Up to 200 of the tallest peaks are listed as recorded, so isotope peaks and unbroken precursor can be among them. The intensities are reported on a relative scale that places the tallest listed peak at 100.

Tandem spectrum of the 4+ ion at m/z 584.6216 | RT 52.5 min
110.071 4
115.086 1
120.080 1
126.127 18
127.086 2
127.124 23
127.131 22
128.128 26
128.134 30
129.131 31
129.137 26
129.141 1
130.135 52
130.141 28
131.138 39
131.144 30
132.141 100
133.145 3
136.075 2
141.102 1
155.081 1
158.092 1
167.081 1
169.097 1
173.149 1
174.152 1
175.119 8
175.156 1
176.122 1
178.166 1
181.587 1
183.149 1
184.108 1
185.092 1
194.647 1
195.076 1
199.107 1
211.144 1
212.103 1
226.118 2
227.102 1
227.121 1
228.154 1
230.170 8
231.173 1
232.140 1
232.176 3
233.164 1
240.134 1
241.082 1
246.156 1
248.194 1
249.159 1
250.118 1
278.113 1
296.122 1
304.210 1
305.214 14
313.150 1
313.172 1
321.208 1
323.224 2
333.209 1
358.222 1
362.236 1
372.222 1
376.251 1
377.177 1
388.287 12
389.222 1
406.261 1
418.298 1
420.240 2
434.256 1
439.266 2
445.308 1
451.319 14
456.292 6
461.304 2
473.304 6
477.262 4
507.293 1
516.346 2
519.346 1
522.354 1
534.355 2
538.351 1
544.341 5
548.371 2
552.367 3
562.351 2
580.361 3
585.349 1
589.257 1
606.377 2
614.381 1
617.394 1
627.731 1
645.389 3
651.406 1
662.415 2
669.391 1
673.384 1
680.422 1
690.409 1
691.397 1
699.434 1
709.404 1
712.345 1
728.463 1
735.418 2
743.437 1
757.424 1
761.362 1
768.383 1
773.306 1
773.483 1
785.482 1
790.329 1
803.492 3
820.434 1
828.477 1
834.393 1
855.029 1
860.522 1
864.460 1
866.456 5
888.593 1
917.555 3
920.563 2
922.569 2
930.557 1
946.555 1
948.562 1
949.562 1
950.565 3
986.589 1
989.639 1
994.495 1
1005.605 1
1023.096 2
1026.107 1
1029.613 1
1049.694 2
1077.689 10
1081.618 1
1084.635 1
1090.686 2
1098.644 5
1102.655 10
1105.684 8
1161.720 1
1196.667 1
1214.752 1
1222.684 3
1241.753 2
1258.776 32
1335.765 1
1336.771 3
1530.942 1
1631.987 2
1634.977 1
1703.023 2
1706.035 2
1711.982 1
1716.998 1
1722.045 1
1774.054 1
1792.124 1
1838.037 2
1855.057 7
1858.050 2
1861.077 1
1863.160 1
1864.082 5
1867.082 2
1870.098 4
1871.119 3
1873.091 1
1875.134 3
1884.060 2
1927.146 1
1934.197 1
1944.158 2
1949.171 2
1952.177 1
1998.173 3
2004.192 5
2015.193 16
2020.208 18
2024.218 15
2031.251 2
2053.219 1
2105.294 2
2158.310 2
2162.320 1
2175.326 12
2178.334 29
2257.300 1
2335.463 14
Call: [TMTpro]-PAATK[TMTpro]PATTK[TMTpro]PLAR (99%)
Chemical formula: C87[13C]21H186N22[15N]6O27
Calculated mass: 2334.4569 Da
Cleavages seen: 12 of 13
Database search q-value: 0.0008
Source protein: Collagen alpha-3(VI) chain (Col6a3, E9PWQ3)
Position in protein: 3093-3106
Residues whose order the peaks leave open: P11-L12
Matched peaks: 126.127 reporter | 127.124 reporter | 127.131 reporter | 128.128 reporter | 128.134 reporter | 129.131 reporter | 129.137 reporter | 129.141 reporter | 130.135 reporter | 130.141 reporter | 131.138 reporter | 131.144 reporter | 132.141 reporter | 133.145 reporter | 158.092 y1-NH3 | 175.119 y1 | 176.122 y1 M+1 | 246.156 y2 | 305.214 tag ion | 439.266 y4-NH3 | 445.308 a2 | 456.292 y4 | 473.304 b2 | 516.346 a3 | 544.341 b3 | 580.361 parent-NH3^4 | 614.381 b7-H2O^2 | 617.394 a4 | 645.389 b4 | 803.492 int. PATTK[TMTpro] | 888.593 y5 | 989.639 y6 | 1049.694 a5 | 1077.689 b5 | 1090.686 y7 | 1161.720 y8 | 1241.753 y9-NH3 | 1258.776 y9 | 1792.124 y11 | 1863.160 y12 | 1934.197 y13 | 2335.463 parent

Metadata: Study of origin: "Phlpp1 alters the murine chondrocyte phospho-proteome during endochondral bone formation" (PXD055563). The specimen is from Mus musculus. Experimental condition: material: chondrocytes; extract: total protein (unenriched); fraction: 10. Proteins were digested with trypsin. MS instrument: Orbitrap Fusion Lumos.